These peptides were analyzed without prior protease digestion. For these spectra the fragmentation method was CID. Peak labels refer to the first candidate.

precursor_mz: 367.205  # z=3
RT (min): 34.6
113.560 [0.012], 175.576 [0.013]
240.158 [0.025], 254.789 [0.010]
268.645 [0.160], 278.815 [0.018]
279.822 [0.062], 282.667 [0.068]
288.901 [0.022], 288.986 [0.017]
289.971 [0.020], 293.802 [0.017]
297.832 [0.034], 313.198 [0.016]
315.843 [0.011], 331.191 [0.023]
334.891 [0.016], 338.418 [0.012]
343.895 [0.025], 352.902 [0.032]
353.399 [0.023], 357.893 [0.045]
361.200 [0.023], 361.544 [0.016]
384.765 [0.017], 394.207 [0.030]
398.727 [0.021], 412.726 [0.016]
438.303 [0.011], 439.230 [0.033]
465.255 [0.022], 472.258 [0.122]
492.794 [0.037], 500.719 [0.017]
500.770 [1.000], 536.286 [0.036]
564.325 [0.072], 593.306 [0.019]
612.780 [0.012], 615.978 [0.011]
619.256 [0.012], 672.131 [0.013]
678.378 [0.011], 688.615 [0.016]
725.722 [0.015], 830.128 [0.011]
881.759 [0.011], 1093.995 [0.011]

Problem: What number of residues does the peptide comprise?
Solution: Number of residues: 10.

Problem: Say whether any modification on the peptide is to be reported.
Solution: No, nothing to report.

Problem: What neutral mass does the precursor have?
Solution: Evaluating 3 × (m/z − 1.00728) gives 1098.593 Da.

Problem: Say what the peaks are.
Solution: y(3) +YTR = 439.230; y(4) +P = 536.286; y(4)²⁺ = 268.645; y(5) +G = 593.306; y(7)²⁺ +PP = 394.207; y(8)²⁺ +R = 472.258; y(9)²⁺ +G = 500.770; b(3) +VGR = 313.198; b(6) +PPG = 564.325; b(6)²⁺ = 282.667; b(7)²⁺ +P = 331.191; b(8)²⁺ +Y = 412.726; parent-H2O³⁺ = 361.200

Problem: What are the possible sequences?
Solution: VGRPPGPYTR (prob. 0.99)

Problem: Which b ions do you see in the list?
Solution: b3, b6, b7 and b8.